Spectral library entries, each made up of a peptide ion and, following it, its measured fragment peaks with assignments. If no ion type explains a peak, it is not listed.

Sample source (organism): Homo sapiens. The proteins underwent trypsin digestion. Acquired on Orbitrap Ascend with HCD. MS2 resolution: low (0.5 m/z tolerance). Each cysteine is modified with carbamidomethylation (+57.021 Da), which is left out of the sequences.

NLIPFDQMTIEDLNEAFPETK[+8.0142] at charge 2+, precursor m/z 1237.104
<pre>
1) 200.1 , 84.7 = a(2)
2) 228.1 , 61.8 = b(2)
3) 256.2 , 14.9 = y(2)
4) 341.1 , 48.1 = b(3)
5) 482.3 , 100.0 = y(4)
6) 629.4 , 23.1 = y(5)
7) 700.5 , 25.0 = y(6) or b(6)
8) 943.5 , 18.6 = y(8)
9) 1056.5 , 20.7 = y(9)
10) 1060.7 , 14.8 = b(9)
11) 1067.0 , 55.4 = y(18) 2+
12) 1123.5 , 15.0 = y(19) 2+
13) 1171.6 , 15.3 = y(10)
14) 1300.5 , 31.1 = y(11)
15) 1413.7 , 25.4 = y(12)
16) 1514.8 , 50.1 = y(13)
17) 1645.7 , 15.6 = y(14)
18) 1888.8 , 21.7 = y(16)
</pre>
Reliability: near certain

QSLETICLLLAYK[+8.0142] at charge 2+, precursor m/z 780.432
<pre>
1) 136.1 , 33.0 = imm(Y)
2) 155.1 , 18.9 = y(1)
3) 216.0 , 25.2 = b(2)
4) 318.2 , 26.7 = y(2)
5) 329.1 , 24.7 = b(3)
6) 389.2 , 40.7 = y(3)
7) 440.2 , 18.5 = b(4)-H2O
8) 458.2 , 27.2 = b(4)
9) 502.2 , 57.3 = y(4)
10) 615.6 , 53.7 = y(5)
11) 728.6 , 23.8 = y(6)
12) 771.5 , 93.2 = precursor-H2O 2+
13) 888.5 , 100.0 = y(7)
14) 927.6 , 24.4 = b(8)-H2O
15) 1001.6 , 46.7 = y(8)
16) 1040.6 , 28.0 = b(9)-H2O
17) 1102.7 , 74.9 = y(9)
18) 1231.7 , 65.6 = y(10)
19) 1344.8 , 29.8 = y(11)
</pre>
Reliability: near certain